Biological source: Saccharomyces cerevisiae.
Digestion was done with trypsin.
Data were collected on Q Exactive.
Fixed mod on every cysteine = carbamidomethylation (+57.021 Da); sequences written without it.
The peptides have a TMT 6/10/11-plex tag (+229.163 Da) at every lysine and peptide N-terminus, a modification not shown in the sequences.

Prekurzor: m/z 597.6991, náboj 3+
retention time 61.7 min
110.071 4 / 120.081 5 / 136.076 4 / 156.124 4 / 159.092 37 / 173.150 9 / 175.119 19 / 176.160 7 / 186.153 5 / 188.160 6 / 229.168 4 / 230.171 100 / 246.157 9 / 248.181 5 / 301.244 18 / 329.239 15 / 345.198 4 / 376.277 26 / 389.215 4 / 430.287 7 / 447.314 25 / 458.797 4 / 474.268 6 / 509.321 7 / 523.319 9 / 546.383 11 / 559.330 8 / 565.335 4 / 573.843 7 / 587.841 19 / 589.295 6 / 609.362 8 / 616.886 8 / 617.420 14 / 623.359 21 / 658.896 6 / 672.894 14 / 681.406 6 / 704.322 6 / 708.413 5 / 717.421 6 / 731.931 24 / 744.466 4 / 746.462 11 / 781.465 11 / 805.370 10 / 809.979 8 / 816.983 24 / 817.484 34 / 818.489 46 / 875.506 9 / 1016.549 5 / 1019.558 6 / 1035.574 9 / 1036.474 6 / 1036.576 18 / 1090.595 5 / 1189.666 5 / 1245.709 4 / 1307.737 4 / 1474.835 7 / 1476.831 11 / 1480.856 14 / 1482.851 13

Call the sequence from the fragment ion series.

For precursor m/z 597.6991 and charge 3+: neutral mass 1790.075 Da.

Take water plus a proton (19.018) as the start and read the y series from the C-terminus:
y1 376.277: +357.259 = K(+229.16)
y2 447.314: +71.037 = A
y3 546.383: +99.069 = V
y4 617.420: +71.037 = A
y5 746.462: +129.042 = E
y6 875.506: +129.044 = E
From the final y ion to the whole peptide (MH+): 915.58 = unidentified residues

The b series is read from the N-terminus and starts from a proton (1.007):
b1 329.239: +328.232 = V with the terminal +229.16
b2 430.287: +101.048 = T
b3 559.330: +129.043 = E
b 1245.709: +686.379 = unidentified residues
Taking water and the last b ion from MH+ leaves 527.36 = unidentified residues

Joining the ladders at b 559.330 and y 875.506: 357.25 = K(+229.16)

The assignment is VTEKEEAVAK, and calculation gives its mass as 1790.076 Da.

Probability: 99%
Ions assigned: 230.171 = intact tag, 301.244 = a1, 329.239 = b1, 376.277 = y1, 430.287 = b2, 447.314 = y2, 458.797 = b4^2+, 523.319 = b5^2+, 546.383 = y3, 559.330 = b3, 587.841 = b6^2+, 616.886 = y7^2+, 617.420 = y4, 623.359 = b7^2+, 672.894 = b8^2+, 681.406 = y8^2+, 708.413 = b9^2+, 731.931 = y9^2+, 746.462 = y5, 875.506 = y6, 1245.709 = b7